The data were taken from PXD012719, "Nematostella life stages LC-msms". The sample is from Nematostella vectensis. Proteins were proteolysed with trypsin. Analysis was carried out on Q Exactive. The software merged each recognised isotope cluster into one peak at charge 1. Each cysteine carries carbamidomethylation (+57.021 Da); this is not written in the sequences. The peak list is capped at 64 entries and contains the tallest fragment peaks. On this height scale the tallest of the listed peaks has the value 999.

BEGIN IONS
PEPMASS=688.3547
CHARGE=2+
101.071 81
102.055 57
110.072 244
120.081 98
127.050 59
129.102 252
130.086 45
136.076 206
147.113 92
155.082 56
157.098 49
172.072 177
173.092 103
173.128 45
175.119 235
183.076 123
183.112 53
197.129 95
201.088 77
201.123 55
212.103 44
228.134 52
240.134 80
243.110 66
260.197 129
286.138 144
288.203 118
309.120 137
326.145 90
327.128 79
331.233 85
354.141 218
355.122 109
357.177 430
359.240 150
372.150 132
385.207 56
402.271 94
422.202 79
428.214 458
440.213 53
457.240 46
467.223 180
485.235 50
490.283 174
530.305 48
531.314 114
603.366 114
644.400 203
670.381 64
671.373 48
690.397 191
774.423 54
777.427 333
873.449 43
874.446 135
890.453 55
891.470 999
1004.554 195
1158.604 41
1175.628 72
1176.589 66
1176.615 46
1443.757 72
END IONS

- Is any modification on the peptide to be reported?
  No, there is none to report.

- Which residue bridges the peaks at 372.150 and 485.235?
  gap=113.085; residue=leucine or isoleucine (L/I); residue mass=113.084

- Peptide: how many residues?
  13 residues in total.

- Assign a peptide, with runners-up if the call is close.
  EAGNINSSLMALR
Match confidence: 99%
Lower-ranked matches: -

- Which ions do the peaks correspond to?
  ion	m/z
y1	175.119
y2	288.203
y3	359.240
y4	490.283
y5	603.366
y6	690.397
y7	777.427
y8	891.470
y9	1004.554
y11	1175.628
b2	201.088
b4	372.150
b5	485.235
y8-NH3	874.446
y11-NH3	1158.604
b2-H2O	183.076
b4-H2O	354.141
b4-NH3	355.122
b5-H2O	467.223
a1	102.055
a2	173.092
a5	457.240
int GN	172.072
int SL-CO	173.128
int SL-H2O	183.112
int SL	201.123
int NI	228.134
int AGN	243.110

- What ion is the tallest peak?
  The signal at m/z 891.470 corresponds to y8, namely the last 8 residues (NSSLMALR), charge 1+.

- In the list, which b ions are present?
  b2, b4 and b5.

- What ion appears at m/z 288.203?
  The peak at m/z 288.203 is y2: the last 2 residues (LR), charge 1+.

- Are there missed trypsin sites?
  There are none.